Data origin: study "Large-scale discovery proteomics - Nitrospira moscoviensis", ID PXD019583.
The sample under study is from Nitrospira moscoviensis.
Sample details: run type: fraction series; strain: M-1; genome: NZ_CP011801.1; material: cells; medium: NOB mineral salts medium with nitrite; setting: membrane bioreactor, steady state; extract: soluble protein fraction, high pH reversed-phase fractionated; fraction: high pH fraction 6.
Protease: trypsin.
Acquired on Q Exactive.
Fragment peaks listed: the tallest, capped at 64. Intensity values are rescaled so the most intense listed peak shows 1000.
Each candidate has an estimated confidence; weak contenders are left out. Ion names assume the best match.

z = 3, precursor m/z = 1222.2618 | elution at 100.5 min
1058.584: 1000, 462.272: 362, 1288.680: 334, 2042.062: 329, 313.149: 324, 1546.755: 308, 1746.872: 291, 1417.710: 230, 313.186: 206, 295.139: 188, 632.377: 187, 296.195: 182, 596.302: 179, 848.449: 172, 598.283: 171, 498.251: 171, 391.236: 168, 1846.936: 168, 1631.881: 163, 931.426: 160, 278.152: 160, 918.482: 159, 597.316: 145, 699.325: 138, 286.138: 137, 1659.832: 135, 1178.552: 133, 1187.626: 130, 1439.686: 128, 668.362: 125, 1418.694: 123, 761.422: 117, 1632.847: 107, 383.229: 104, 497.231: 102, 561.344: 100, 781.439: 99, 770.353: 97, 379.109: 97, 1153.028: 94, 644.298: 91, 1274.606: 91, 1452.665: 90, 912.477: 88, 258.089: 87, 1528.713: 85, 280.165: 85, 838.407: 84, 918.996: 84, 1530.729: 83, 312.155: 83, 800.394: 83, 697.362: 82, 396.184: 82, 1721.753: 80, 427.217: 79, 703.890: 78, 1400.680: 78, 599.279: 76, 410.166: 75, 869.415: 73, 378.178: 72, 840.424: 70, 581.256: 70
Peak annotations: 278.152 is y2 +MK, 391.236 is y3 +L, 462.272 is y4 +A, 561.344 is y5 +V, 632.377 is y6 +A, 761.422 is y7 +E, 848.449 is y8 +S, 1058.584 is y10 +PL, 1187.626 is y11 +E, 1288.680 is y12 +T, 1417.710 is y13 +E, 1546.755 is y14 +E, 1659.832 is y15 +I, 1746.872 is y16 +S, 2042.062 is y19 +PVV, 286.138 is b3 +GLD, 497.231 is b5 +PN, 598.283 is b6 +T, 699.325 is b7 +T, 1452.665 is b27++, 1400.680 is y13-NH3, 581.256 is b6-NH3, 295.139 is internal PNT-H2O, 296.195 is internal PVV, 313.149 is internal PNT, 313.186 is internal SKP, 379.109 is internal M[+15.9949]AC[+57.0215], 383.229 is internal PVVS, 427.217 is internal EPLS, 498.251 is internal PLSEA, 597.316 is internal PLSEAV
Candidate: GLDPNTTTVM[+15.9949]AC[+57.0215]MSKPVVSIEETEPLSEAVALMK
Match probability: 0.60
Runners-up: GLDPNTTTVMAC[+57.0215]M[+15.9949]SKPVVSIEETEPLSEAVALMK (prob. 0.35)
The fragments leave the site open.
Neutral mass: 3663.764 Da